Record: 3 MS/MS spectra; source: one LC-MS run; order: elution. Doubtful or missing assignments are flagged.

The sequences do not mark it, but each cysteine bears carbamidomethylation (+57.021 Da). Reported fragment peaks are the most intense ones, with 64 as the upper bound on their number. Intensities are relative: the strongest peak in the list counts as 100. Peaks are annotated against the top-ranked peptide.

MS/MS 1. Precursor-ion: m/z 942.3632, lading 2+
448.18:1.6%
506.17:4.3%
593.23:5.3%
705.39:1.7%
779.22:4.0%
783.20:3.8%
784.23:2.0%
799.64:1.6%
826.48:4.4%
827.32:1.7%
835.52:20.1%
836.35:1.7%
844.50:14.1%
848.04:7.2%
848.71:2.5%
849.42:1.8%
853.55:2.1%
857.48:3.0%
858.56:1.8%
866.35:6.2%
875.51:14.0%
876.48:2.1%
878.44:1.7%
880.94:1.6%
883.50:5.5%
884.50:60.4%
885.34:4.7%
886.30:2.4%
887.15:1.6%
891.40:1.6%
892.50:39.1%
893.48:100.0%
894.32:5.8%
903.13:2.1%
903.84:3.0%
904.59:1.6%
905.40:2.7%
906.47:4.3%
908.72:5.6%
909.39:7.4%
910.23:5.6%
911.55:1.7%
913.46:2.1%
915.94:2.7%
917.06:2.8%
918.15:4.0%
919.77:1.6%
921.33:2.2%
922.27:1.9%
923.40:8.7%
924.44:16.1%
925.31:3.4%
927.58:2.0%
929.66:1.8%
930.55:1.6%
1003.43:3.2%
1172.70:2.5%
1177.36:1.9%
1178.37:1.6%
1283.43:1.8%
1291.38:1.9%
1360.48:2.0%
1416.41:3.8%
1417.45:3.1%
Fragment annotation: 893.48 parent-98^2; 923.40 y9; 848.04 b7; 866.35 y8; 593.23 y5; 506.17 y4; 779.22 y7; 905.40 y9-18; 1291.38 b12
Candidate peptides:
1. THS(ph)TSSS(ph)IGSGESPFSR (10%)
2. THS(ph)TSS(ph)SIGSGESPFSR (10%)
3. THS(ph)TS(ph)SSIGSGESPFSR (5%)
4. THSTS(ph)SS(ph)IGSGESPFSR (5%)
Positional isomers that this scan does not fully resolve.

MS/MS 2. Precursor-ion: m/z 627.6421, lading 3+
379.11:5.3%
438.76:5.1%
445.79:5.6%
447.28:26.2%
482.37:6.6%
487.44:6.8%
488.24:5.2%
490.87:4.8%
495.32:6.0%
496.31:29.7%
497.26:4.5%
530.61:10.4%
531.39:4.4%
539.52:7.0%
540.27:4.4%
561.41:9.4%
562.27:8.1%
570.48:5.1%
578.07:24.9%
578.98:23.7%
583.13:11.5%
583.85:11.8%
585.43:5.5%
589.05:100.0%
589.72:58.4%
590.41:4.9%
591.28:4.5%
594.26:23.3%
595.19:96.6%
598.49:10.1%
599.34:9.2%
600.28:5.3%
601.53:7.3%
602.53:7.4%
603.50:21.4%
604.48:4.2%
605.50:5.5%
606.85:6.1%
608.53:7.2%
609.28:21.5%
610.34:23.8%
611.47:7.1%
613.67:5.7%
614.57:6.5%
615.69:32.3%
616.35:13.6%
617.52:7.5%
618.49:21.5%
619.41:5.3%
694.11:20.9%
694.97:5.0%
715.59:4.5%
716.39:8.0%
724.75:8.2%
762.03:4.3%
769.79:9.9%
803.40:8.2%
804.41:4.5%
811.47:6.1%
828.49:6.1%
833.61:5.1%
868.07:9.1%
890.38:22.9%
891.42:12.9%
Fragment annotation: 595.19 parent-98^3; 615.69 y12^2; 496.31 b9^2; 890.38 y8; 891.42 y8 M+1; 583.13 b11^2; 868.07 b16^2; 803.40 y7; 716.39 y6; 495.32 y9^2; 445.79 y8^2; 490.87 b10-98^2; 804.41 y7 M+1
Candidate peptides:
1. RQAQS(ph)PSGVSSEVEVLK (90%)
2. RQAQSPS(ph)GVSSEVEVLK (10%)
Positional isomers that this scan does not fully resolve.
Modifications: phosphorylation on S5
Cleavages seen: 6 of 16
Order not fixed by the main ion series: R1-S5, P6-G8, E12-L16

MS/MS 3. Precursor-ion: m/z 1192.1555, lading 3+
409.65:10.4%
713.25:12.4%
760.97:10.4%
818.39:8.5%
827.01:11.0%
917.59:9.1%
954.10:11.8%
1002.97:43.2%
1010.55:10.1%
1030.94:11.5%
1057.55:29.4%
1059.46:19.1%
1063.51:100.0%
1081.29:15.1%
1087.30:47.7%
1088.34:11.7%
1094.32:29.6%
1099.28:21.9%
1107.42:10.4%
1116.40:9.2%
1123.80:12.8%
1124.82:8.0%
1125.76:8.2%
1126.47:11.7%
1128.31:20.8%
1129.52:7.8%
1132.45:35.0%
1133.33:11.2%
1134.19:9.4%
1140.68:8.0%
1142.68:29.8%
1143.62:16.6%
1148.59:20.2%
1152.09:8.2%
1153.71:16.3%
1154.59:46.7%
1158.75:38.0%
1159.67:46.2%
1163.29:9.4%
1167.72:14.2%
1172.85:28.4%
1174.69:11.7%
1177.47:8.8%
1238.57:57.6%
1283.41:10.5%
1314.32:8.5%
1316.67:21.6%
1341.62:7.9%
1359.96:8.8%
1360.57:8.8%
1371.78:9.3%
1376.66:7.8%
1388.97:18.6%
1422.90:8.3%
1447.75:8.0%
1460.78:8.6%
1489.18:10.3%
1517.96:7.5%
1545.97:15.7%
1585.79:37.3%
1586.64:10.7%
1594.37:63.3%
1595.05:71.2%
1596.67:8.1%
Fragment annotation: 1063.51 y31^3; 1595.05 y31^2; 1238.57 y21^2; 1087.30 y32^3; 1154.59 y34^3; 1159.67 parent-98^3; 1002.97 y17^2; 1158.75 b25-98^2; 1585.79 y31-18^2; 1132.45 y20-98^2 or y19^2; 1316.67 y23^2; 1059.46 y18^2; 1388.97 y25^2; 1545.97 y30^2 or y31-98^2; 954.10 y17-98^2; 760.97 y13^2; 1489.18 y28^2; 1010.55 y18-98^2; 917.59 y8; 1359.96 y24^2; 1460.78 y27^2; 818.39 y7; 1517.96 y29^2
Candidate peptides:
1. (ac)-AAMAPGGGGSGSGVNPFLS(ph)DSDEDDDEVAATEDRR (65%)
2. (ac)-AAMAPGGGGSGSGVNPFLSDS(ph)DEDDDEVAATEDRR (25%)
Positional isomers that this scan does not fully resolve.

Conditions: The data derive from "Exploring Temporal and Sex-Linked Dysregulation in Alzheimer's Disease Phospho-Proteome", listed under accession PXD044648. The sample was obtained from Mus musculus. Experimental condition: material: hippocampus; time: 9 months of age; extract: TiO2-enriched phosphopeptides. enzyme=trypsin. How were the spectra acquired? On LTQ Orbitrap Elite, using CID. Fragment m/z values are accurate only to about 0.5.